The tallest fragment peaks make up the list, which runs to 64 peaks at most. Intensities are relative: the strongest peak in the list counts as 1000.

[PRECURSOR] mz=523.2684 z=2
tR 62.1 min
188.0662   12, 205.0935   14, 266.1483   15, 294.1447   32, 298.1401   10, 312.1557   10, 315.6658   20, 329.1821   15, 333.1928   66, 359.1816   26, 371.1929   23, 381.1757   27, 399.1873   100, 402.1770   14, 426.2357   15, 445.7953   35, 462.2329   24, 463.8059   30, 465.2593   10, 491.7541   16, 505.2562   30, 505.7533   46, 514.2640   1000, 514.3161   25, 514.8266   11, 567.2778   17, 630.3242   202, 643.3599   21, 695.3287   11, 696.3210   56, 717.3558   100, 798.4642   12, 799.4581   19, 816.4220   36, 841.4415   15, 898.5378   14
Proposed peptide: QTVSPAEKW
Match probability: 0.99
Alternatives: n/a
Mods: none | Calculated mass: 1044.5240 Da | Intensity explained: 81% | Bond coverage: 6 of 8
Peaks accounted for:
precursor-H2O^2 514.2640
y_5 630.3242
y_6 717.3558
b_4-NH3 399.1873
y_2 333.1928
b_7-NH3 696.3210
y_7 816.4220
y_6^2 359.1816
y_3 462.2329
y_5^2 315.6658
b_6-NH3 567.2778
int(PAEK) 426.2357
b_8 841.4415
b_3 329.1821
b_7-H2O 695.3287
b_3-NH3 312.1557
int(PAE) 298.1401

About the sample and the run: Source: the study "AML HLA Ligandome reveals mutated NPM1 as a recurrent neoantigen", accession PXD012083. Sample: Homo sapiens. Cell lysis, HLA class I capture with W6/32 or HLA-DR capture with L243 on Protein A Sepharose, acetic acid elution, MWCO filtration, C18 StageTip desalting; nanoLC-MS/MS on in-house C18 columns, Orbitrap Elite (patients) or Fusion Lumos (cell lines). Sample details: material: peripheral blood mononuclear cells; clinical group: acute myeloid leukemia; extract: HLA-bound peptides (immunoprecipitation). Digestion: none; peptides measured without protease treatment. Fragmentation: CID.